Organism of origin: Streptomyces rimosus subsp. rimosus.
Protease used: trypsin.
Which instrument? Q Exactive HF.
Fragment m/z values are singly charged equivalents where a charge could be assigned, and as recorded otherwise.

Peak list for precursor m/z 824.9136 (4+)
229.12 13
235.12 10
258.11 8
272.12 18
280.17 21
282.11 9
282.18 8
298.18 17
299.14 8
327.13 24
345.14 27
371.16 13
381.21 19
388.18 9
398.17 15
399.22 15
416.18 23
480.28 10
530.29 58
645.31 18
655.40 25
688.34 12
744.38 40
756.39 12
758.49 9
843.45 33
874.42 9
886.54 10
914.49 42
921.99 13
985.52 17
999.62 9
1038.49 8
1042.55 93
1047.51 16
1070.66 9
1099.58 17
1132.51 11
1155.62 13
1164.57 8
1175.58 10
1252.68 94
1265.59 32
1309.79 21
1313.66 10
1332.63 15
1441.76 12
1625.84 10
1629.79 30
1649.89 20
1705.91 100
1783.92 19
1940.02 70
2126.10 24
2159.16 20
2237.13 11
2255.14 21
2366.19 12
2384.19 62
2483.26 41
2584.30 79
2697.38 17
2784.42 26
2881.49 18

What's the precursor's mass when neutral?
From (m/z − 1.00728) × 4 we get 3295.625 Da.

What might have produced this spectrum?
SGAEAPSITVEEWPHPVEQPLGAAVVDHFAR, firm

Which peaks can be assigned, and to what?
229.12	VE internal
235.12	PH internal
258.11	EQ internal
272.12	AEA internal
280.17	PSI-H2O internal
298.18	PSI internal
327.13	b4-H2O
345.14	b4
388.18	a5
398.17	b5-H2O
399.22	PSIT internal
416.18	b5
530.29	y4
645.31	y5
688.34	PHPVEQ internal
744.38	y6
843.45	y7
914.49	y8
921.99	y17(2+)
985.52	y9
1042.55	y10
1155.62	y11
1252.68	y12
1705.91	y16
1940.02	y18
2126.10	y19
2366.19	y21-H2O
2384.19	y21
2483.26	y22
2584.30	y23
2697.38	y24
2784.42	y25
2881.49	y26

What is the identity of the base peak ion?
You are looking at y16 at m/z 1705.91, which corresponds to the last 16 residues (PVEQPLGAAVVDHFAR), charge 1+.

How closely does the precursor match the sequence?
From the calculated m/z, 824.9138, an error of -0.3 ppm follows.

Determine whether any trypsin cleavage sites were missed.
No site was missed.